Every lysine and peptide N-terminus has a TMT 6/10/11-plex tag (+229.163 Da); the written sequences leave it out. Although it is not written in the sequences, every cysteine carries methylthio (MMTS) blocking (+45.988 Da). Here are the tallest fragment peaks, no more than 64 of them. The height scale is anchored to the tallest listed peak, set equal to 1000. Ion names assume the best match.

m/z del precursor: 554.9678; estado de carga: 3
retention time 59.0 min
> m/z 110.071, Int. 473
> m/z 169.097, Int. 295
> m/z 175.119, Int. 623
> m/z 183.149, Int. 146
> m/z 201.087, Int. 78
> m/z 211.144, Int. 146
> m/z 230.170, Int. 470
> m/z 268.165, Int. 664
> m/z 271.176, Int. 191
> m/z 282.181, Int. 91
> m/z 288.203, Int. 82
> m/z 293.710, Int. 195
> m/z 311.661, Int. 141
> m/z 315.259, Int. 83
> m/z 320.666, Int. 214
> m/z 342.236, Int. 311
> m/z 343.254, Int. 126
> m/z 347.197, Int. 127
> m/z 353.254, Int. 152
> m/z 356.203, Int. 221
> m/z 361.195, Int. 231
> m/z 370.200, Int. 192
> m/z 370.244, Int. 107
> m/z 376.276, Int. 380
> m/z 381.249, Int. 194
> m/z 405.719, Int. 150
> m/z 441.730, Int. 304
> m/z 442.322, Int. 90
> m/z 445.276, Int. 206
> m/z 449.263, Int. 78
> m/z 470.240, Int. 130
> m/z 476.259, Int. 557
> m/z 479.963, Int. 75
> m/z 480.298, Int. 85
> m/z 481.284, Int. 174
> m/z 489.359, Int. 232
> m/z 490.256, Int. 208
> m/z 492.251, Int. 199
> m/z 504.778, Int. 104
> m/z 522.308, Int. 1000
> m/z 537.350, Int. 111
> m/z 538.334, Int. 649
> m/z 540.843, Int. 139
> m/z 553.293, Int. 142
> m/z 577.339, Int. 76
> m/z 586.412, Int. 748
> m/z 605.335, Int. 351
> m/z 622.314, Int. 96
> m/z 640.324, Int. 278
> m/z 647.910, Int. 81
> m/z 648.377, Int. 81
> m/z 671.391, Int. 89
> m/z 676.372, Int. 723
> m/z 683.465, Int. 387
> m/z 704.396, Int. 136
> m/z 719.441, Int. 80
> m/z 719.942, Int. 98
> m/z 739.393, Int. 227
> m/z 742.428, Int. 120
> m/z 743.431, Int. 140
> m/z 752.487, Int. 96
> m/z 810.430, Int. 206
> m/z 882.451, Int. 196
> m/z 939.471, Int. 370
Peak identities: y1 +K (376.276), y2 +L (489.359), y3 +P (586.412), y3++ (293.710), y4 +P (683.465), y4++ (342.236), b1 +I (343.254), b2 +C (492.251), b3 +L (605.335), b4 +A (676.372), y5-H3PO4 (752.487), y6-H3PO4++ (445.276), b6-H3PO4 (882.451), b6-H3PO4++ (441.730), b7-H3PO4++ (490.256), a1 (315.259), a3 (577.339), a4 (648.377), prec-H3PO4+++ (522.308), internal-PL-CO (183.149), internal-PL (211.144), immonium H (110.071), tag ion (230.170)
Proposed sequence: ICLAHS(ph)PPLK (almost certain)
Theoretical neutral mass: 1661.8804 Da
Error: +0.7 ppm
Observed mass: 1661.882 Da

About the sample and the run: Sample source (organism): Mus musculus. Recorded for this sample: strain: C57BL/6J; material: quadriceps muscle; extract: TiO2 phosphopeptide enrichment (acetyl-lysine flow-through); sex: male; mixed groups: young, aged, aged + Corylin, pooled reference. Proteins were cut into peptides with trypsin. Measurements were performed with Orbitrap Fusion Lumos as the instrument.